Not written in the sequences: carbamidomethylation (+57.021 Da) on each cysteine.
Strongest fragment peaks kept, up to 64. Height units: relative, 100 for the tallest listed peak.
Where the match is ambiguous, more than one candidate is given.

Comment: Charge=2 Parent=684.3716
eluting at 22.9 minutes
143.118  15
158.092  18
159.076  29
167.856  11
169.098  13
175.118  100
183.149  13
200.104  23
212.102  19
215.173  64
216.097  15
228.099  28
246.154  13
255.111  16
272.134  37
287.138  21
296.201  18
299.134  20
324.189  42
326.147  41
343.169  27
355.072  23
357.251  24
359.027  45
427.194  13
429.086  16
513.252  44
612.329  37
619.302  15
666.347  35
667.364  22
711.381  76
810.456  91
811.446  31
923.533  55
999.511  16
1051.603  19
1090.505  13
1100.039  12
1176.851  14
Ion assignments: 158.092 y1-NH3; 159.076 b2; 175.118 y1; 200.104 AQ internal; 228.099 b3-H2O; 299.134 b4-H2O; 427.194 b5-H2O; 513.252 y5; 612.329 y6; 711.381 y7; 810.456 y8; 923.533 y9; 1051.603 y10
Suggested sequence: SASAQLVVVGSHGR
ID confidence: high
Mods: none; Precursor mass error: -2.2 ppm; Cleavages seen: 8 of 13; Protein match: Universal stress protein Rv2005c (Rv2005c, P9WLN1); Species: Mycobacterium tuberculosis; Precursor neutral mass: 1366.729 Da

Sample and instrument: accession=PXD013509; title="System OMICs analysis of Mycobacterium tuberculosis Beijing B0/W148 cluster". The material is from Mycobacterium tuberculosis. Sample details: material: cells; medium: Middlebrook 7H9 with OADC; extract: whole-cell lysate, in-gel trypsin digest. Proteins were cut into peptides with trypsin. MS instrument: Q Exactive.